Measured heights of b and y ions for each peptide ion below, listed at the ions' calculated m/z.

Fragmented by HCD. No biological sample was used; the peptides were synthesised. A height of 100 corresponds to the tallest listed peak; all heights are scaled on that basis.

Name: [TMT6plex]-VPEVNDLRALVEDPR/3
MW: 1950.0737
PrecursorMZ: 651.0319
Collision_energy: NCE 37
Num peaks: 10
175.119 14 y1
272.172 100 y2
329.239 22 b1
555.334 2 b3
576.832 2 b8^2
654.402 1 b4
782.948 2 b12^2
840.462 28 b13^2
883.472 9 b6
1525.797 1 y13

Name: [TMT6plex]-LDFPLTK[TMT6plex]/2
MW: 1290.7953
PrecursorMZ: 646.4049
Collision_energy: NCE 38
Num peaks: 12
343.254 23 b1
376.276 25 y1
458.281 100 b2
477.323 18 y2
590.407 5 y3
605.350 25 b3
687.460 38 y4
702.402 3 b4
815.486 5 b5
834.529 22 y5
916.534 2 b6
949.556 8 y6

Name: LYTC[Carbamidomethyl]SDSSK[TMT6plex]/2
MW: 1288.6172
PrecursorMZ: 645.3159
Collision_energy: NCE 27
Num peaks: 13
277.155 43 b2
376.276 25 y1
378.202 27 b3
456.718 32 y6^2
463.308 34 y2
507.242 100 y7^2
538.233 5 b4
550.340 43 y3
588.774 20 y8^2
665.367 44 y4
752.399 89 y5
912.429 43 y6
1013.477 47 y7

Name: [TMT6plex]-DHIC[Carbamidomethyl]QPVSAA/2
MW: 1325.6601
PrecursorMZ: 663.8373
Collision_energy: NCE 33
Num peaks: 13
161.092 3 y2
248.124 5 y3
345.197 10 b1
442.218 100 b5^2
444.245 9 y5
482.256 41 b2
490.745 10 b6^2
491.742 2 y9^2
540.279 4 b7^2
583.795 1 b8^2
595.340 23 b3
755.371 13 b4
883.429 21 b5

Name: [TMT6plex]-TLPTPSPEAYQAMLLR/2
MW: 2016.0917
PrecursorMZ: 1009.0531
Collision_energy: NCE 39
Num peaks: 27
175.119 16 y1
288.203 3 y2
331.218 100 b1
401.287 4 y3
444.302 71 b2
532.328 4 y4
541.355 4 b3
596.313 5 y10^2
603.365 5 y5
642.402 21 b4
688.356 3 y12^2
731.423 4 y6
826.487 10 b6
843.948 1 y15^2
894.487 5 y7
965.524 16 y8
1052.583 4 b8
1094.566 2 y9
1123.620 5 b9
1191.619 13 y10
1278.651 5 y11
1286.683 3 b10
1375.704 27 y12
1476.752 4 y13
1485.779 1 b12
1573.804 36 y14
1686.888 4 y15

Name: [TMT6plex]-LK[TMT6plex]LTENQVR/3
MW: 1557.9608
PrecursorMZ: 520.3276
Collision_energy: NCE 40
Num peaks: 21
175.119 100 y1
274.187 10 y2
343.254 25 b1
350.760 33 b2^2
402.246 8 y3
407.302 34 b3^2
457.826 36 b4^2
516.289 36 y4
522.347 57 b5^2
579.368 65 b6^2
608.864 23 y8^2
643.398 31 b7^2
645.331 13 y5
692.932 17 b8^2
746.379 23 y6
813.596 1 b3
859.463 23 y7
914.644 1 b4
1043.687 2 b5
1157.729 5 b6
1216.721 1 y8

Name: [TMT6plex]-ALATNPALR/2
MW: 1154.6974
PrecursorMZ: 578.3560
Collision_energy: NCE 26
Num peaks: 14
175.119 100 y1
288.203 3 y2
301.207 73 b1
414.291 44 b2
456.293 17 y4
485.328 26 b3
570.336 19 y5
586.376 14 b4
671.383 29 y6
700.419 66 b5
742.421 46 y7
855.505 54 y8
868.509 37 b7
981.593 50 b8

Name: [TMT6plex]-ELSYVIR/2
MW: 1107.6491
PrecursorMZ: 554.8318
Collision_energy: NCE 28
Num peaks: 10
175.119 100 y1
288.203 3 y2
359.213 24 b1
472.297 8 b2
559.329 13 b3
637.367 8 y5
722.392 29 b4
750.451 20 y6
821.461 66 b5
934.545 43 b6

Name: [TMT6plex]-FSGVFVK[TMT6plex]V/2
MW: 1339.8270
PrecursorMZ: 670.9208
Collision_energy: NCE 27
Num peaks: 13
377.239 48 b1
464.271 23 b2
475.344 25 y2
521.292 10 b3
574.413 17 y3
612.381 100 b7^2
620.361 31 b4
721.481 33 y4
767.429 14 b5
820.549 4 y5
866.497 19 b6
877.571 13 y6
964.603 33 y7

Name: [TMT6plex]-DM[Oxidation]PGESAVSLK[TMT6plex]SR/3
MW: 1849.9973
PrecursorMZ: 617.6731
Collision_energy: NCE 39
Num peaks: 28
175.119 37 y1
262.151 8 y2
310.208 3 y3^2
345.197 75 b1
366.750 9 y4^2
410.266 12 y5^2
459.800 11 y6^2
492.233 26 b2
495.319 19 y7^2
538.835 56 y8^2
603.356 8 y9^2
619.409 8 y3
631.867 9 y10^2
646.307 5 b4
680.393 100 y11^2
732.493 6 y4
753.911 7 y12^2
775.349 7 b5
819.525 27 y5
838.950 3 b12^2
862.381 5 b6
918.593 11 y6
933.419 6 b7
989.630 5 y7
1076.662 7 y8
1205.705 4 y9
1262.727 4 y10
1359.779 3 y11

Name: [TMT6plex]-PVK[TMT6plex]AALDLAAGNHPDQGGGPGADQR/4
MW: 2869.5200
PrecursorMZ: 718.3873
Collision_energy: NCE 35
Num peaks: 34
175.119 14 y1
303.178 100 y2
322.162 3 y6^2
392.278 7 b3^2
418.204 3 y3
427.797 3 b4^2
463.315 14 b5^2
519.857 7 b6^2
573.010 10 b13^3
577.371 69 b7^2
577.763 28 y12^2
633.913 28 b8^2
643.703 24 b15^3
646.292 3 y13^2
669.431 45 b9^2
686.390 31 b16^3
700.337 7 y7
704.950 24 b10^2
724.404 7 b18^3
733.461 38 b11^2
743.411 10 b19^3
757.359 10 y8
790.482 69 b12^2
794.769 7 b21^3
814.380 31 y9
856.791 21 b23^3
859.012 17 b13^2
899.477 7 b24^3
942.439 31 y10
965.052 3 b15^2
1057.466 21 y11
1153.734 7 b7
1154.518 69 y12
1579.957 7 b12

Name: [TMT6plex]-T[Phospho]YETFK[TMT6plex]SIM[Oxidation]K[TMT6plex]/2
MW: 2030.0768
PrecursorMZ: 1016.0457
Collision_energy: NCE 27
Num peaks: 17
376.276 33 y1
411.184 64 b1
523.311 22 y2
574.248 10 b2
636.395 12 y3
664.904 11 y7^2
703.290 27 b3
723.427 25 y4
729.426 5 y8^2
804.338 4 b4
810.957 100 y9^2
1080.685 11 y5
1227.754 7 y6
1308.664 8 b6
1328.801 13 y7
1457.844 7 y8
1620.907 15 y9